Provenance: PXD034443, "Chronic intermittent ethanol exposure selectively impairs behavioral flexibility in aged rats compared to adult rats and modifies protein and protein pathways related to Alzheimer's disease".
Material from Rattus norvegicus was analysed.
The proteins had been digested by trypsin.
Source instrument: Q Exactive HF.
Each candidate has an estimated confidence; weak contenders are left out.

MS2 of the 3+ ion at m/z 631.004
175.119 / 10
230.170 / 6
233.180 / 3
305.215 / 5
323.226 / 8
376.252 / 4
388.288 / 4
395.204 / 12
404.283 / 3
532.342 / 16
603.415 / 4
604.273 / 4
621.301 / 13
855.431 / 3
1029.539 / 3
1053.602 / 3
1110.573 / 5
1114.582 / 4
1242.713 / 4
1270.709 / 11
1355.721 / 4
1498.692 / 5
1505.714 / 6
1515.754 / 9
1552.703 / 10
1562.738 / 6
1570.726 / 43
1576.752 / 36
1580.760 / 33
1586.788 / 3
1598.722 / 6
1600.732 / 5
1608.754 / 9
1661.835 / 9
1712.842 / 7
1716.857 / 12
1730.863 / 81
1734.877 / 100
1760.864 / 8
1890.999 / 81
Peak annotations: y1 (175.12); y3 (395.20); y5 (621.30); y6 (1053.60); y9 (1355.72); y10 (1515.75); b1 (376.25); b6 (1270.71); y5-NH3 (604.27); a6 (1242.71); prec (1891.00); tag ion (305.22)
Likeliest peptide: [+304.2071]-AC[+57.0215]STNK[+304.2071]PEGYR
Probability: 90%
PTMs: a TMTpro tag on the N-terminus, carbamidomethylation on C2 and a TMTpro tag on K6 | Calculated mass: 1889.9915 Da | Matched intensity: 27% | Backbone bonds with an ion: 6 of 10 | Precursor neutral mass: 1889.990 Da | Stretches of unproven order: S3-N5, P7-E8, G9-Y10